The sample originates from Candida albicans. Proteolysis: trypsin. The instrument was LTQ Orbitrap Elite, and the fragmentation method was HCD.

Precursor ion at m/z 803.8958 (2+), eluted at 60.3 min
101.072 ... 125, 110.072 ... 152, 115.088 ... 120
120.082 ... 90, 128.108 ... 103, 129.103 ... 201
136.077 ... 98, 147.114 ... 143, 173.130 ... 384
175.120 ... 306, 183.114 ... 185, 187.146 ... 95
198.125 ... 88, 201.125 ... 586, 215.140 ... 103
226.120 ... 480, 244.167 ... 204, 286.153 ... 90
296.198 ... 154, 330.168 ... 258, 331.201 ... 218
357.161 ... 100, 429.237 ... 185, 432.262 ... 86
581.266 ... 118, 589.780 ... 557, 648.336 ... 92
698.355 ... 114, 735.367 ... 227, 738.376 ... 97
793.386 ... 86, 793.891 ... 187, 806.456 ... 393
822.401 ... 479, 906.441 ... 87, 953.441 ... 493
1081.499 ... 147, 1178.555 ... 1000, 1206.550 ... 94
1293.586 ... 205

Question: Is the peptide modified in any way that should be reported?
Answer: Modifications to report: none.

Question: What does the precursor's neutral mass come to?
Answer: (m/z − 1.00728) × 2 = 1605.777 Da.

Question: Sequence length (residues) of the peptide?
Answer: Number of residues: 15.

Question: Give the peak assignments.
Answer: 1178.555 y11 | 201.125 b2 | 589.780 y11++ | 953.441 y9 | 226.120 internal PQ | 822.401 y8 | 173.130 a2 | 175.120 y1 | 330.168 internal TLD | 735.367 y7 | 1293.586 y12 | 183.114 b2-H2O | 429.237 b4 | 296.198 b3-H2O | 1081.499 y10 | 101.072 imm Q | 581.266 y11-NH3++ | 215.140 internal TL | 357.161 internal PQM | 187.146 internal TL-CO | 648.336 y6 | 198.125 internal PQ-CO | 432.262 y4

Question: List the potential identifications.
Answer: VTLDPQMSSSESVAR
Confidence in the match: very strong, 99%

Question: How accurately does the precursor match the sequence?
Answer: The calculated m/z is 803.8907, so the error is +6.4 ppm.

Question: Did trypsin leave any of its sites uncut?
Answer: No, none.

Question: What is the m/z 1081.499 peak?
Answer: m/z 1081.499 is due to y10, that is, the last 10 residues (QMSSSESVAR), charge 1+.